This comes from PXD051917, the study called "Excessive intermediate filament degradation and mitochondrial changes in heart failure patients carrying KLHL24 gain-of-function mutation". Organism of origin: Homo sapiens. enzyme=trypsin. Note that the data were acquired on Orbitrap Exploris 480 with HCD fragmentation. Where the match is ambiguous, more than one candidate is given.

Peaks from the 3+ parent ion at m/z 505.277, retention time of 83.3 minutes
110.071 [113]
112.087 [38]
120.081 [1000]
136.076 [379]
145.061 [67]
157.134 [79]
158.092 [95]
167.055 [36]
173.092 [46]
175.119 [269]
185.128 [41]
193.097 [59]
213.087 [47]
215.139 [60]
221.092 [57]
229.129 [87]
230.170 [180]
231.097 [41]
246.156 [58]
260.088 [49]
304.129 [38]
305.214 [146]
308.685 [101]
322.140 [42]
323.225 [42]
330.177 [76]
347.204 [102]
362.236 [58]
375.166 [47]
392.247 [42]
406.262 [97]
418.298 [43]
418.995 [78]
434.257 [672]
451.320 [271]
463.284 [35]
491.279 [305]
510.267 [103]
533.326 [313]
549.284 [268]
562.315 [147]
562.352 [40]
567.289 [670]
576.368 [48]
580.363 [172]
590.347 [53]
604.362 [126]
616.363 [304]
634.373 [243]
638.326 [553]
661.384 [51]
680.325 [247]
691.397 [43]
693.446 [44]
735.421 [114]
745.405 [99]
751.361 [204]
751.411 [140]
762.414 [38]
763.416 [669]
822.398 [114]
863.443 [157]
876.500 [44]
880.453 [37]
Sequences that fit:
1. (tmtpro)-EVTELAGYTAR, 0.99
Modified residues: a TMTpro tag on the N-terminus; Calculated mass: 1512.8109 Da; Matched intensity: 60%; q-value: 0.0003; Neutral mass: 1512.809 Da
Assigned peaks:
- immonium R-NH3, 112.087
- immonium Y, 136.076
- int LA-CO, 157.134
- y1-NH3, 158.092
- int TA, 173.092
- y1, 175.119
- int LA, 185.128
- int GY-CO, 193.097
- int TE-H2O, 213.087
- int GY, 221.092
- y2-NH3, 229.129
- int TE, 231.097
- y2, 246.156
- int GYT-H2O, 304.129
- cleaved tag, 305.214
- int GYT, 322.140
- y3-NH3, 330.177
- y3, 347.204
- a1, 406.262
- b1, 434.257
- y4, 510.267
- b2, 533.326
- y5-H2O, 549.284
- y5, 567.289
- b3-H2O, 616.363
- b3, 634.373
- y6, 638.326
- a4, 735.421
- b4-H2O, 745.405
- y7, 751.411
- b4, 763.416
- b5, 876.500
- y8, 880.453
Probably mixed in: (tmtpro)-EDMAALEK(tmtpro), 3+, precursor 505.62. Ions: y1 451.320, y2 580.363, b3 680.325, y3 693.446, b4 751.361, b5 822.398